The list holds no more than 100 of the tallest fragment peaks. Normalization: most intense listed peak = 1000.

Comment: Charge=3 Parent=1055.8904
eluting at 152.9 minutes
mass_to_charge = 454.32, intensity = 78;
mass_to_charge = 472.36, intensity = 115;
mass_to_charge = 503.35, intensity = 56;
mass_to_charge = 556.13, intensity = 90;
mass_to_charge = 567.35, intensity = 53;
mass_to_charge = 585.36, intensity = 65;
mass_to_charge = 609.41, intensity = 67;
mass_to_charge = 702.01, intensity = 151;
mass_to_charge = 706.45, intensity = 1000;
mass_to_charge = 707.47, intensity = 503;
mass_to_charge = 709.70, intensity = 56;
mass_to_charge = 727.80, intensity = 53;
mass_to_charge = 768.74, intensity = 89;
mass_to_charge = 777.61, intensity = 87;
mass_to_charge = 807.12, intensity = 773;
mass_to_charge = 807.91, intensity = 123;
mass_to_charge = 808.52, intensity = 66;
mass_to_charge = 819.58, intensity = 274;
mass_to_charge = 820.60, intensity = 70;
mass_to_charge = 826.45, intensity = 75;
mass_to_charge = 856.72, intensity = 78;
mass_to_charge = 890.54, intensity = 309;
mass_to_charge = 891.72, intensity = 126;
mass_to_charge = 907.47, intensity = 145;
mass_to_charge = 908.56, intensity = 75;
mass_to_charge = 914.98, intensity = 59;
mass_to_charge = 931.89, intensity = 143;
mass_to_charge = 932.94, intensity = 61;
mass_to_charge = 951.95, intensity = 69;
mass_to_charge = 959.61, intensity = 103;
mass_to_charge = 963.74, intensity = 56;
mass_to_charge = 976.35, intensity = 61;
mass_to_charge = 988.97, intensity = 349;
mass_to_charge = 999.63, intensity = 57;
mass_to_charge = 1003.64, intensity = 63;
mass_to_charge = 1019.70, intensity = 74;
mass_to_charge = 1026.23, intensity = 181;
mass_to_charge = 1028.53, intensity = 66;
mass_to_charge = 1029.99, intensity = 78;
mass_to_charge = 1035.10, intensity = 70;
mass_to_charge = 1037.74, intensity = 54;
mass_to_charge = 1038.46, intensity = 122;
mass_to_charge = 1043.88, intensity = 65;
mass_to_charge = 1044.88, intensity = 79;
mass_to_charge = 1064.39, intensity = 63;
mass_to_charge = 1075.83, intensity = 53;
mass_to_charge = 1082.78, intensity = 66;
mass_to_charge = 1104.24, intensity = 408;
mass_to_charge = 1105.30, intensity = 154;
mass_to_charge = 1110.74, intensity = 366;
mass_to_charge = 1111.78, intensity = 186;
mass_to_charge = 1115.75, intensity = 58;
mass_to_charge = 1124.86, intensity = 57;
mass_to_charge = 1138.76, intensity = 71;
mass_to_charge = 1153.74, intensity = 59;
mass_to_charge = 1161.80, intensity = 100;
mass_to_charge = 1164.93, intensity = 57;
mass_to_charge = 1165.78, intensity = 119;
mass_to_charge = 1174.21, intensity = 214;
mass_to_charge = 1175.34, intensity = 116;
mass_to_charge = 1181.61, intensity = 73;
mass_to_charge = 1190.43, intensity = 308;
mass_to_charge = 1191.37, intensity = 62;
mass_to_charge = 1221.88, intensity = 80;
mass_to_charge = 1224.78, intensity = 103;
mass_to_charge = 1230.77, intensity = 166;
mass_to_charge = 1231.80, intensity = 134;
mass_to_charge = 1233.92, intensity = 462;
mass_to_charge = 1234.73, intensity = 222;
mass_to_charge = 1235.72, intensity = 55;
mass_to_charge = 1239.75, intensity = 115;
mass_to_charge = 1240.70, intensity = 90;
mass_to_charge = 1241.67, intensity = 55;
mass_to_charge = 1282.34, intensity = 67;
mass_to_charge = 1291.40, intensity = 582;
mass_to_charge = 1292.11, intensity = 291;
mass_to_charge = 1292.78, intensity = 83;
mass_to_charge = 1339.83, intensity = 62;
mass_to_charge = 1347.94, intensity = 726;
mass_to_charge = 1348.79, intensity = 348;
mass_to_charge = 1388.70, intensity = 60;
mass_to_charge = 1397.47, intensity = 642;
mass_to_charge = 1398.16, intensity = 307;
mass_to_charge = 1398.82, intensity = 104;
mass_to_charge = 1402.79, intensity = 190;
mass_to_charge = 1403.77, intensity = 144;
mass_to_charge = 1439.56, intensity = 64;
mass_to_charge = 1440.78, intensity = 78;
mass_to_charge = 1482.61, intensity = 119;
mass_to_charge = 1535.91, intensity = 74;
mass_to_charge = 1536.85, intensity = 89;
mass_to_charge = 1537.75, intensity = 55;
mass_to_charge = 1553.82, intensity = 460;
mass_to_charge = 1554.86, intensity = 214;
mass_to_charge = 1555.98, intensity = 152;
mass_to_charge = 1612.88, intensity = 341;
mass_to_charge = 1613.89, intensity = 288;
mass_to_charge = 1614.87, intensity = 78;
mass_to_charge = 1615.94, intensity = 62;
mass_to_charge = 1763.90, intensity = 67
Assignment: TTGIVLDSGDGVTHTVPIYEGYALPHAILR
Estimated probability: 0.75
Alternative assignments: TTGIVLDSGDGVTHTVPIYEGYALPHAIIR (0.25)
Leucine and isoleucine cannot be told apart here.
Precursor neutral mass: 3164.649 Da
What each peak is (best match): 472.36 -> y4, 556.13 -> y10^2, 567.35 -> b6-H2O, 585.36 -> b6, 609.41 -> y5, 702.01 -> y12^2, 706.45 -> y6, 707.47 -> y6 M+1, 727.80 -> b15^2, 777.61 -> b16^2, 807.12 -> y14^2, 819.58 -> y7, 820.60 -> y7 M+1, 856.72 -> y15^2, 890.54 -> y8, 891.72 -> y8 M+1, 907.47 -> y16^2, 931.89 -> y26^3, 959.61 -> b10, 988.97 -> y28^3, 1026.23 -> y18^2, 1028.53 -> b20^2, 1075.83 -> y19^2, 1104.24 -> y20^2, 1110.74 -> y10, 1111.78 -> y10 M+1, 1138.76 -> b22^2, 1161.80 -> y21^2, 1174.21 -> b23^2, 1190.43 -> y22^2, 1221.88 -> b24-H2O^2, 1224.78 -> y23-H2O^2, 1230.77 -> b24^2, 1233.92 -> y23^2, 1239.75 -> y11, 1240.70 -> y11 M+1, 1291.40 -> y24^2, 1347.94 -> y25^2 or b26^2, 1397.47 -> y26^2, 1402.79 -> y12, 1403.77 -> y12 M+1, 1482.61 -> y28^2, 1553.82 -> b16, 1554.86 -> b16 M+1, 1612.88 -> y14, 1613.89 -> y14 M+1, 1763.90 -> b18

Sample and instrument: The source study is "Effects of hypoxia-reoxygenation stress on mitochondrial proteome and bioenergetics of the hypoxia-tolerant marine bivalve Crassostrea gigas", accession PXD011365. The specimen is from Magallana gigas. Sample conditions: material: gill mitochondria; extract: phosphoprotein-enriched mitochondrial proteins. Cleavage enzyme: trypsin. Fragmentation: CID. Fragment tolerance: 0.5 m/z.